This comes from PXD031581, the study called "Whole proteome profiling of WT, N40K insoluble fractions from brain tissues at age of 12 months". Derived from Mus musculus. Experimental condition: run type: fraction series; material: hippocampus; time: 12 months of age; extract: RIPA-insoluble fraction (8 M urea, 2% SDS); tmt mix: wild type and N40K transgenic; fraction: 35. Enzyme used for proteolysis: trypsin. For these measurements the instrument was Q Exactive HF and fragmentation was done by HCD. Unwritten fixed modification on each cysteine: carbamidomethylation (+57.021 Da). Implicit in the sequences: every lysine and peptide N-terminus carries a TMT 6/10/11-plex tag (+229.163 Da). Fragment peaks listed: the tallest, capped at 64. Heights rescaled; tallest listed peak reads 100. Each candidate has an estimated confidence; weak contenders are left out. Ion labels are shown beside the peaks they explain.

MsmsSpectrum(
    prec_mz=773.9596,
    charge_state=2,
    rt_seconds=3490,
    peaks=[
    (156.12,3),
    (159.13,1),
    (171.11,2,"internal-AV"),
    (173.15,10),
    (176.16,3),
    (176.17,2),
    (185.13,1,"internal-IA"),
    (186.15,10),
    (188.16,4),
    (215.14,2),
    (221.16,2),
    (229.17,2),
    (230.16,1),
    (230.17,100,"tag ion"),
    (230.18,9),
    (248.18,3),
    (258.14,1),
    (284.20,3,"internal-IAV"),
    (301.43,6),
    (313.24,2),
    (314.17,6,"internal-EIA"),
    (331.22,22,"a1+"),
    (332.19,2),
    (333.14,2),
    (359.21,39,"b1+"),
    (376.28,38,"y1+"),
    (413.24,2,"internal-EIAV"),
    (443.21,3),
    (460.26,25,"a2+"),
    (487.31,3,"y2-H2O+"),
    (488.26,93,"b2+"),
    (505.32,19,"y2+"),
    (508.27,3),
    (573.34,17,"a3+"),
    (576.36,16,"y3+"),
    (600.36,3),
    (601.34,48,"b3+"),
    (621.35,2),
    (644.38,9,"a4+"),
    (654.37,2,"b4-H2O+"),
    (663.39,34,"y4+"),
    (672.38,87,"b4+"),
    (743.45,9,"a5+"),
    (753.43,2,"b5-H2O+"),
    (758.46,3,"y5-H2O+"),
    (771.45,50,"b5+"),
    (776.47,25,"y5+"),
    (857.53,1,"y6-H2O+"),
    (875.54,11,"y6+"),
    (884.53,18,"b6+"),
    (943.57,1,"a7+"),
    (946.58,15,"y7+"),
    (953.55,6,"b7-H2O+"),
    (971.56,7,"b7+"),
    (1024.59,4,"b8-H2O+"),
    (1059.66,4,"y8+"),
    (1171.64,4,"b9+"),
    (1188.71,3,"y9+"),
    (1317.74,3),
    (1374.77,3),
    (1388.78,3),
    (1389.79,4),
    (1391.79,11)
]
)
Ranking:
#1 EEIAVLSAEK	99%
Modified residues: only the fixed ones
Molecular formula: C63[13C]8H121N13[15N]2O22
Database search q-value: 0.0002
Protein: Mitochondria-eating protein (Spata18, Q0P557)
Location: 225-234
Taxon: Mus musculus
Residues the ladder does not order: none